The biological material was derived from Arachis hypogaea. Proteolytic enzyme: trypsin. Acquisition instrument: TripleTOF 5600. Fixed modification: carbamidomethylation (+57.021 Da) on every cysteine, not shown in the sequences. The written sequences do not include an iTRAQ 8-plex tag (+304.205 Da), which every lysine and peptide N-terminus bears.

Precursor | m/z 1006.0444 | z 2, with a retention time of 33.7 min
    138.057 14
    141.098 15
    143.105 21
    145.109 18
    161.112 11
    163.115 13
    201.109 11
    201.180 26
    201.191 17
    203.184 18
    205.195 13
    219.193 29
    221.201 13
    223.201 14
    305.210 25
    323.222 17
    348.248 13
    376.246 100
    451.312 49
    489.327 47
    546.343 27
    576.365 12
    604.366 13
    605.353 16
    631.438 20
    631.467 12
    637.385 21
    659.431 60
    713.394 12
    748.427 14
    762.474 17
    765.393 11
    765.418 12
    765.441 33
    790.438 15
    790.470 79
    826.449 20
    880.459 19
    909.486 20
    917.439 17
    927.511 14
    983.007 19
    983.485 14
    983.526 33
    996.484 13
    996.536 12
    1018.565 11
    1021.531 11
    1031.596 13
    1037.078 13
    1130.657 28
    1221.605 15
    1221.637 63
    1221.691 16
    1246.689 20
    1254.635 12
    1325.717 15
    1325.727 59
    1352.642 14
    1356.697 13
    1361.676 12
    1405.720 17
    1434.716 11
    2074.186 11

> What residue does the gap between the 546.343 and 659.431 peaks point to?
Observed difference: 113.088. Matching residue: leucine or isoleucine (L/I). Residue mass: 113.084.

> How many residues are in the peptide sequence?
Number of residues: 13.

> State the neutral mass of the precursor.
The m/z less the proton mass (1.00728), all multiplied by 2, is 2010.074 Da.

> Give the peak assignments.
- y1, 451.312
- y3, 637.385
- y4, 765.441
- y5, 880.459
- y8, 1221.637
- b1, 376.246
- b2, 489.327
- b3, 546.343
- b4, 659.431
- b5, 790.470
- b7, 1018.565
- b9, 1246.689
- b10-18, 1356.697
- a1, 348.248
- a4, 631.438
- a5, 762.474
- whole tag, 305.210

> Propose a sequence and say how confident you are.
AIGLMPMIDQGEK - 99%

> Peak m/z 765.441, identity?
The ion y4 gives the peak at m/z 765.441; it corresponds to the last 4 residues (QGEK), charge 1+.